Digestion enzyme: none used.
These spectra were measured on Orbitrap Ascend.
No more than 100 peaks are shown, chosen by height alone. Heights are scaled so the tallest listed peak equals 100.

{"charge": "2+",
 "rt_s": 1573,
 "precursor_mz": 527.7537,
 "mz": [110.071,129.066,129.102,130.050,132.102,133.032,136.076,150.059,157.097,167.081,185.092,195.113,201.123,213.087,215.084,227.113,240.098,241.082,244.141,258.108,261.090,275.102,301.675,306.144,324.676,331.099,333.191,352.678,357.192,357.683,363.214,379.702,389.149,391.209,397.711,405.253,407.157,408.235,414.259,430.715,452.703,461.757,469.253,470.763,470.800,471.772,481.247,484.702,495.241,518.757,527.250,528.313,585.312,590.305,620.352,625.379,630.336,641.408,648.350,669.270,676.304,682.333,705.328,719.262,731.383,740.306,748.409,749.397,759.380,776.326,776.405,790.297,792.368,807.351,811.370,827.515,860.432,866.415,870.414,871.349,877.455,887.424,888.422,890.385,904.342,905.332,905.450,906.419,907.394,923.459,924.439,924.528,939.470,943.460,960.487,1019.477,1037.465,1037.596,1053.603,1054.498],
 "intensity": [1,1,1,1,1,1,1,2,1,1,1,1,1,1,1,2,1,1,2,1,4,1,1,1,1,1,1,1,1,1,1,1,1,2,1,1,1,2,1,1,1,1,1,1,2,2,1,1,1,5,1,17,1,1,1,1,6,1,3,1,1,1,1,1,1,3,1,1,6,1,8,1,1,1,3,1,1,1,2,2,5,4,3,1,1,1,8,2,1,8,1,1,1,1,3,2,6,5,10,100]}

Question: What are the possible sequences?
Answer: SRFKEQEM
Estimated confidence: very high, 99%

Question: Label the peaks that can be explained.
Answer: y1 150.059, b2-NH3 227.113, b2 244.141, y2-H2O 261.090, b5++ 324.676, a3 363.214, b6-H2O++ 379.702, y3-H2O 389.149, b3 391.209, y3 407.157, a5 620.352, b5-H2O 630.336, b5 648.350, a6 748.409, b6-NH3 759.380, b6 776.405, y6 811.370, a7 877.455, b7 905.450, p 1054.498
Probable second peptide in the scan: SPMAERSMM(+15.99) (2+, m/z 528.22): b2 185.092, y5 669.270, y6 740.306, y7 871.349, b8 890.385